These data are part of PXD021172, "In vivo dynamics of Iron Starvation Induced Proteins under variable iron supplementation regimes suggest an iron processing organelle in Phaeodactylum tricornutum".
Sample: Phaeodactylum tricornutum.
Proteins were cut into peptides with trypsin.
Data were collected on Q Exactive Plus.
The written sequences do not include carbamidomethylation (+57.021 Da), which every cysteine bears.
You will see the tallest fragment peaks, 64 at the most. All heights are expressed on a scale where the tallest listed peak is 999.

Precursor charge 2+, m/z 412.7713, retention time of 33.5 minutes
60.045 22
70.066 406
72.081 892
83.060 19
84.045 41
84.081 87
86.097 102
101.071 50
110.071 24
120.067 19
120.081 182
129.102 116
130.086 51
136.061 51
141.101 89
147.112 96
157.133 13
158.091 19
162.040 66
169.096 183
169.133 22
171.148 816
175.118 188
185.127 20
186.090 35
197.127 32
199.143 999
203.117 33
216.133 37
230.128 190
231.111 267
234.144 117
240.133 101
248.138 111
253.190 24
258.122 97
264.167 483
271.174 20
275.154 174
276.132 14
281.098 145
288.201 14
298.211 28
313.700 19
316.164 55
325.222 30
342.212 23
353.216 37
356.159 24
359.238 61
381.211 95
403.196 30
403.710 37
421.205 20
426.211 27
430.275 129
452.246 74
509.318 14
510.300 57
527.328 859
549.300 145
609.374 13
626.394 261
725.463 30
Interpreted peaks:
m/z 175.118: y1 +R
m/z 288.201: y2 +L
m/z 359.238: y3 +A
m/z 430.275: y4 +A
m/z 527.328: y5 +P
m/z 264.167: y5^2
m/z 626.394: y6 +V
m/z 313.700: y6^2
m/z 725.463: y7 +V
m/z 199.143: b2 +VV
m/z 298.211: b3 +V
m/z 158.091: y1-NH3
m/z 271.174: y2-NH3
m/z 342.212: y3-NH3
m/z 510.300: y5-NH3
m/z 609.374: y6-NH3
m/z 171.148: a2
m/z 141.101: internal PA-CO
m/z 157.133: internal AL-CO
m/z 169.096: internal PA
m/z 169.133: internal VP-CO
m/z 185.127: internal AL
m/z 197.127: internal VP
m/z 240.133: internal PAA
m/z 353.216: internal PAAL
m/z 70.066: immonium P
m/z 72.081: immonium V
m/z 86.097: immonium L/I
First choice: VVVPAALR (prob. 0.99)
Precursor error: +0.1 ppm; Matched intensity: 69%; Bond coverage: 7 of 7; Species: Phaeodactylum tricornutum; Measured neutral mass: 823.528 Da